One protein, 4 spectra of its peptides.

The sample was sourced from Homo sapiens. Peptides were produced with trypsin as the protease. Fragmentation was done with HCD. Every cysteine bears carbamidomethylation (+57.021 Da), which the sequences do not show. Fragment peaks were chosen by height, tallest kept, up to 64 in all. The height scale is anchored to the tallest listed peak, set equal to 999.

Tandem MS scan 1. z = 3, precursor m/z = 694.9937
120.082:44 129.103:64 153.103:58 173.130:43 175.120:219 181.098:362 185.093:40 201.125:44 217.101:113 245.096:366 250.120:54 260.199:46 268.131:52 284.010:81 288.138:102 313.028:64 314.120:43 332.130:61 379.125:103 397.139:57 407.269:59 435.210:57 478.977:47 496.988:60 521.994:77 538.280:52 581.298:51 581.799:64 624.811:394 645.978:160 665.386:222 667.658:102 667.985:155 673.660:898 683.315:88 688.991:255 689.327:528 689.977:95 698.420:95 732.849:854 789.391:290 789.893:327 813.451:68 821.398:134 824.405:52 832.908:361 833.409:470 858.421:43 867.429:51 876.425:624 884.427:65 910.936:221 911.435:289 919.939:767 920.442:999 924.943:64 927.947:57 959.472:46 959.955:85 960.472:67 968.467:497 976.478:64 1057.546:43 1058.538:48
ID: M[Oxidation]PSSSLSESSPRPSFWER
Confidence in the match: 0.99
Competing matches: nothing close
Assignments: 120.08 -> immonium F | 173.13 -> internal SL-CO | 175.12 -> y_1 | 181.10 -> b_2-CH4SO | 185.09 -> internal PS | 201.13 -> internal SL | 217.10 -> a_2 | 245.10 -> b_2 | 268.13 -> b_3-CH4SO | 314.12 -> b_3-H2O | 332.13 -> b_3 | 581.30 -> y_9++ | 581.80 -> y_9++ isotope | 624.81 -> y_10++ | 645.98 -> y_17+++ | 673.66 -> precursor-CH4SO+++ | 688.99 -> precursor-H2O+++ | 689.33 -> y_11++ | 732.85 -> y_12++ | 789.39 -> y_13++ | 789.89 -> y_13++ isotope | 821.40 -> y_6 | 832.91 -> y_14++ | 833.41 -> y_14++ isotope | 876.43 -> y_15++ | 910.94 -> y_16-H2O++ | 911.44 -> y_16-NH3++ | 919.94 -> y_16++ | 920.44 -> y_16++ isotope | 959.96 -> y_17-NH3++ | 960.47 -> y_7-NH3 | 968.47 -> y_17++

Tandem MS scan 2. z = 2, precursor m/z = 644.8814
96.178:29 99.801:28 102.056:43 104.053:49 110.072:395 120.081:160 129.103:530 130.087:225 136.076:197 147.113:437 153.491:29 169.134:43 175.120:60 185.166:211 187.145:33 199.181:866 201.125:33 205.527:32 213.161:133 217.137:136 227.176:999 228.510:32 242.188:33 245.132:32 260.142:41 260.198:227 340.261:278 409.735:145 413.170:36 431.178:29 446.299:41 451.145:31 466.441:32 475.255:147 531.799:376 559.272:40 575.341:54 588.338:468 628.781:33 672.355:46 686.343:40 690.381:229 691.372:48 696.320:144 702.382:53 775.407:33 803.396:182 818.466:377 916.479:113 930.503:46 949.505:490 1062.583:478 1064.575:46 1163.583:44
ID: ILLMKDESVLK
Confidence in the match: 0.99
Competing matches: nothing close
Assignments: 102.06 -> immonium E | 104.05 -> immonium M | 129.10 -> y_1-H2O | 130.09 -> y_1-NH3 | 147.11 -> y_1 | 185.17 -> internal VL-CO | 199.18 -> a_2 | 213.16 -> internal VL | 217.14 -> internal LM-CO | 227.18 -> b_2 | 242.19 -> y_2-H2O | 245.13 -> internal LM | 260.14 -> internal MK | 260.20 -> y_2 | 340.26 -> b_3 | 409.74 -> y_7++ | 431.18 -> internal DESV | 446.30 -> y_4 | 475.26 -> y_8++ | 531.80 -> y_9++ | 575.34 -> y_5 | 588.34 -> y_10++ | 672.36 -> y_6-H2O | 818.47 -> y_7 | 930.50 -> b_8 | 949.51 -> y_8 | 1062.58 -> y_9

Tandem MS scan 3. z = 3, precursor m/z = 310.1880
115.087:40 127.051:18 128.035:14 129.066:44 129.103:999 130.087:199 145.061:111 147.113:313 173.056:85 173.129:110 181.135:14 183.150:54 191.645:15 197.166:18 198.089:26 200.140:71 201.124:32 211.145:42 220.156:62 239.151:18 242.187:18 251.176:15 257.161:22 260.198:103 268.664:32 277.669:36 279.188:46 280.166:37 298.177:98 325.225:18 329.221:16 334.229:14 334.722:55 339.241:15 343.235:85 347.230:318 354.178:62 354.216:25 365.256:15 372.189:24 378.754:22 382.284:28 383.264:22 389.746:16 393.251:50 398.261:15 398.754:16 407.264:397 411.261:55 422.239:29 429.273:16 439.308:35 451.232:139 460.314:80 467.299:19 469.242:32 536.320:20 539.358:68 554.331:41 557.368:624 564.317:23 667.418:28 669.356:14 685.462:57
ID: DGAKPLSLK
Confidence in the match: 0.99
Competing matches: nothing close
Assignments: 129.07 -> internal GA | 129.10 -> y_1-H2O | 130.09 -> y_1-NH3 | 145.06 -> a_2 | 147.11 -> y_1 | 173.06 -> b_2 | 173.13 -> internal LS-CO | 183.15 -> internal PL-CO | 200.14 -> internal AK | 201.12 -> internal LS | 211.15 -> internal PL | 242.19 -> y_2-H2O | 257.16 -> internal GAK | 260.20 -> y_2 | 279.19 -> y_5++ | 280.17 -> internal PLS-H2O | 298.18 -> internal PLS | 329.22 -> y_3-H2O | 334.23 -> y_6-H2O++ | 334.72 -> y_6-NH3++ | 339.24 -> internal KPL | 343.24 -> y_6++ | 347.23 -> y_3 | 354.18 -> b_4-H2O | 354.22 -> internal GAKP | 372.19 -> b_4 | 378.75 -> y_7++ | 398.26 -> y_8-H2O++ | 398.75 -> y_8-NH3++ | 407.26 -> y_8++ | 411.26 -> internal PLSL | 451.23 -> b_5-H2O | 460.31 -> y_4 | 469.24 -> b_5 | 539.36 -> y_5-H2O | 557.37 -> y_5 | 564.32 -> b_6-H2O | 669.36 -> b_7 | 685.46 -> y_6

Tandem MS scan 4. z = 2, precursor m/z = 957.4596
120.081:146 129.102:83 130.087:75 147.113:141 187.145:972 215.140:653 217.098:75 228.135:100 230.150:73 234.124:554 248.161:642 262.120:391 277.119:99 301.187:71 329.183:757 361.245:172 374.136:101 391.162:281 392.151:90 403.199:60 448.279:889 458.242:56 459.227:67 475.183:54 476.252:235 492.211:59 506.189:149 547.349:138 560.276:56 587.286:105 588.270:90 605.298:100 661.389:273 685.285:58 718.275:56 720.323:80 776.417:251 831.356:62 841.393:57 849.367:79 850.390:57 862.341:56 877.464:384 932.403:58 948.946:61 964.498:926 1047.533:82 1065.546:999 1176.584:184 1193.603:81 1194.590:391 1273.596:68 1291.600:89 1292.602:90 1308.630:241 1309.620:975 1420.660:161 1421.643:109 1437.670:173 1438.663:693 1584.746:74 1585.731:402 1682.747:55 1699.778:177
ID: TLNFEDQ[Deamidated]TSTDNVSITK
Confidence in the match: 0.99
Competing matches: nothing close
Assignments: 120.08 -> immonium F | 129.10 -> y_1-H2O | 130.09 -> y_1-NH3 | 147.11 -> y_1 | 187.15 -> a_2 | 215.14 -> b_2 | 228.14 -> internal LN | 230.15 -> y_2-H2O | 234.12 -> internal NF-CO | 248.16 -> y_2 | 262.12 -> internal NF | 277.12 -> internal FE | 301.19 -> a_3 | 329.18 -> b_3 | 361.25 -> y_3 | 391.16 -> internal NFE | 448.28 -> y_4 | 458.24 -> b_4-H2O | 459.23 -> b_4-NH3 | 476.25 -> b_4 | 506.19 -> internal NFED | 547.35 -> y_5 | 587.29 -> b_5-H2O | 588.27 -> b_5-NH3 | 605.30 -> b_5 | 661.39 -> y_6 | 720.32 -> b_6 | 776.42 -> y_7 | 831.36 -> b_7-H2O | 849.37 -> b_7 | 850.39 -> y_15++ | 877.46 -> y_8 | 932.40 -> b_8-H2O | 948.95 -> precursor-NH3++ | 964.50 -> y_9 | 1047.53 -> y_10-H2O | 1065.55 -> y_10 | 1176.58 -> y_11-H2O | 1194.59 -> y_11 | 1291.60 -> y_12-H2O | 1292.60 -> y_12-NH3 | 1309.62 -> y_12 | 1420.66 -> y_13-H2O | 1421.64 -> y_13-NH3 | 1438.66 -> y_13 | 1585.73 -> y_14 | 1682.75 -> y_15-NH3 | 1699.78 -> y_15

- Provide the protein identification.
  Zinc finger C3H1 domain-containing protein (ZFC3H1, O60293).